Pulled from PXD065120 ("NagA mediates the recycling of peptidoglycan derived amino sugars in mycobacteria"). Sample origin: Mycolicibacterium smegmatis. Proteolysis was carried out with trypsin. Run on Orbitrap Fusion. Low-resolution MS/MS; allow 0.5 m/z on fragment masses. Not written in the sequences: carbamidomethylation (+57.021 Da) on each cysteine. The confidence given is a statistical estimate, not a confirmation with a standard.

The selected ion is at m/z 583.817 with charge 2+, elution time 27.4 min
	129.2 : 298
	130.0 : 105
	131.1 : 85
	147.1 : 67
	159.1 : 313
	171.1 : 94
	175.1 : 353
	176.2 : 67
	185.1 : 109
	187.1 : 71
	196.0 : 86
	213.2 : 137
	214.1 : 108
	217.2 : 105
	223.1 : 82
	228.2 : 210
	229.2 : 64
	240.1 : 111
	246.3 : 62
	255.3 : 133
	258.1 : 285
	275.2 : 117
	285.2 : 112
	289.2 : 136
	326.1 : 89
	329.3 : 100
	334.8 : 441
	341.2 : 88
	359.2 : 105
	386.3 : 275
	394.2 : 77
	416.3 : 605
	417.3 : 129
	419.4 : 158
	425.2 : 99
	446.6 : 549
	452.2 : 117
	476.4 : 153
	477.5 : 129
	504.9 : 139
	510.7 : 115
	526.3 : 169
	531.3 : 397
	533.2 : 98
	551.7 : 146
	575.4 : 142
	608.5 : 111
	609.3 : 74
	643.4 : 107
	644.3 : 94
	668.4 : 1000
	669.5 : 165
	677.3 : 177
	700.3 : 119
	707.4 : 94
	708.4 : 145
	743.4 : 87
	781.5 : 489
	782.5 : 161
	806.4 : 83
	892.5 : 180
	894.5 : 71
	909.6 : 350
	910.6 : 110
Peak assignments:
175.1	y1 +R
246.3	y2 +A
359.2	y3 +L
416.3	y4 +G
531.3	y5 +D
668.4	y6 +H
334.8	y6++
781.5	y7 +I
909.6	y8 +Q
504.9	y9++ +V
159.1	b2 +TG
258.1	b3 +V
386.3	b4 +Q
228.2	y2-H2O
341.2	y3-H2O
240.1	b3-H2O
417.3	y4 13C
669.5	y6 13C
782.5	y7 13C
910.6	y8 13C
Peptide call: TGVQIHDGLAR (very strong)
PTMs: none
Elemental formula: C49H83N17O16
Theoretical neutral mass: 1165.6204 Da
Cleavages seen: 9 of 10
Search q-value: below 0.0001
Neutral mass: 1165.619 Da